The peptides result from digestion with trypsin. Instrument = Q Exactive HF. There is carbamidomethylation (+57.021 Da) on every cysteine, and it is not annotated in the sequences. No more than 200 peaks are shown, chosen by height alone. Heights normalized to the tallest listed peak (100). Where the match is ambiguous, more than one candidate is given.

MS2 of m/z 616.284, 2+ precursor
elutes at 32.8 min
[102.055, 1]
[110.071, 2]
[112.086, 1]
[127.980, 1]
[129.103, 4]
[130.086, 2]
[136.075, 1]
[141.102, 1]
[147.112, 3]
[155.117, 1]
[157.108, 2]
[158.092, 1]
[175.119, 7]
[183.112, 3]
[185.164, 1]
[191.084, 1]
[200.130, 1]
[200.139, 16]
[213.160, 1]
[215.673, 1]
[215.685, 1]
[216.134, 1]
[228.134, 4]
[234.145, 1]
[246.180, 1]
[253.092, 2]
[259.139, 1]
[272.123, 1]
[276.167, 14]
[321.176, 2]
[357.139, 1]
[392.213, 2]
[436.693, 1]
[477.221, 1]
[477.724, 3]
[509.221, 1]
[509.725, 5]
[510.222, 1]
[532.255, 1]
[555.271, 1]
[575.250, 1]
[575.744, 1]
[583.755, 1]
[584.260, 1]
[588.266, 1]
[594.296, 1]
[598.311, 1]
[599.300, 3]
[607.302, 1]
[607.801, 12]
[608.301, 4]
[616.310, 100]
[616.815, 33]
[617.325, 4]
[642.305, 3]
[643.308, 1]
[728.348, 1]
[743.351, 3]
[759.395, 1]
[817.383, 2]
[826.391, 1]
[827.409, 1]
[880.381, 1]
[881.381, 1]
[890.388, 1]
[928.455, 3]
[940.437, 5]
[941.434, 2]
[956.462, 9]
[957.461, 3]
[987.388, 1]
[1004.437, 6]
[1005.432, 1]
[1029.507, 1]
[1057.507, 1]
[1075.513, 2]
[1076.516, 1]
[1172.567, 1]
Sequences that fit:
1. NINM[Oxidation]TSYASSK [0.99]
Modifications: oxidation on M4; Chemical formula: C50H82N14O20S; Calculated mass: 1230.5551 Da; Matched intensity: 20%; Backbone bonds with an ion: 9 of 10; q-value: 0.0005; Precursor neutral mass: 1230.553 Da; Residues whose order the peaks leave open: N1-I2
Peak labels:
  147.11 y1
  234.15 y2
  321.18 y3
  392.21 y4
  555.27 y5
  642.31 y6
  743.35 y7
  890.39 y8
  1004.44 y9
  228.13 b2
  129.10 y1-H2O
  130.09 y1-NH3
  216.13 y2-H2O
  826.39 y8-CH4SO
  436.69 y8-H2O++
  940.44 y9-CH4SO
  987.39 y9-NH3
  200.14 a2
  136.08 imm(Y)
  643.31 y6 isotope
  941.43 y9-CH4SO isotope
  1005.43 y9 isotope
Probably mixed in: RGCVGPTVETR (2+), giving y1 175.12, y2 276.17, b7 728.35, y7 759.40, b9 956.46, b10 1057.51, y10 1075.51